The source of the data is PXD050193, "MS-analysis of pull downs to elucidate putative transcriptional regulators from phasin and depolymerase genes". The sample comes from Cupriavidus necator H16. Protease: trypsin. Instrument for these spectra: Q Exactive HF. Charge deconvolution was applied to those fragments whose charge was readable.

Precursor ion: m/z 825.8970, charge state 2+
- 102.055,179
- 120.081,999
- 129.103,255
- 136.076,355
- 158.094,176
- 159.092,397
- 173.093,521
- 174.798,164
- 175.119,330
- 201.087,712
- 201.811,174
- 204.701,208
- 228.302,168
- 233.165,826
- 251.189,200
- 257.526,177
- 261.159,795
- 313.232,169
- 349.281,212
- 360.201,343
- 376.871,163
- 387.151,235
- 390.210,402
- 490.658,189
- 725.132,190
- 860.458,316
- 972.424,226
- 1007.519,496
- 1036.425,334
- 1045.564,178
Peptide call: AEADAWFNKLDTNR, 90%
Molecular formula: C72H107N21O24
Calculated mass: 1649.7798 Da
Matched intensity: 47%
Backbone bonds with an ion: 6 of 13
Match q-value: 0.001
Protein match: Ca2+ sensor (EF-Hand superfamily) (H16_A3531, Q0K5Y1)
Precursor neutral mass: 1649.779 Da
Fragment assignments:
| m/z | ion |
|---|---|
| 102.055 | immonium E |
| 120.081 | immonium F |
| 158.094 | y(1)-17 |
| 159.092 | immonium W |
| 173.093 | a(2) |
| 175.119 | y(1) |
| 201.087 | b(2) |
| 387.151 | b(4) |
| 390.210 | y(3) |
| 860.458 | y(7) |
| 1007.519 | y(8) |